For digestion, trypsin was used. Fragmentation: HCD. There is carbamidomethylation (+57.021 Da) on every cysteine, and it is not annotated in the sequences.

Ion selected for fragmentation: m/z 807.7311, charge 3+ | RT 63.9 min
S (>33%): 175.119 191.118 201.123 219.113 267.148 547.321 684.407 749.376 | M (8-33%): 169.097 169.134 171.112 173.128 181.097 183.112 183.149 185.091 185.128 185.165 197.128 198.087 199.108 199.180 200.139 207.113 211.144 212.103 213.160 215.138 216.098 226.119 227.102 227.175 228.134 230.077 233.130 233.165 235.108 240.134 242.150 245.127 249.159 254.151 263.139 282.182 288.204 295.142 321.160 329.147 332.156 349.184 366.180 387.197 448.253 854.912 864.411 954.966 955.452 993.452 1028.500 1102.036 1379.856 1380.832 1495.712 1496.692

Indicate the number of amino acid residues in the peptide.
It contains 21 residues.

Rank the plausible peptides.
1. FAFFSLGRPEYLEDSDVVSSR (0.99)

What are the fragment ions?
- 175.119: y1
- 191.118: a2
- 219.113: b2
- 245.127: y2-17
- 332.156: y3-17
- 349.184: y3
- 366.180: b3
- 448.253: y4
- 547.321: y5
- 749.376: y7
- 854.912: y15^2
- 864.411: y8
- 954.966: y17^2
- 993.452: y9
- 1028.500: y18^2
- 1102.036: y19^2
- 1495.712: y13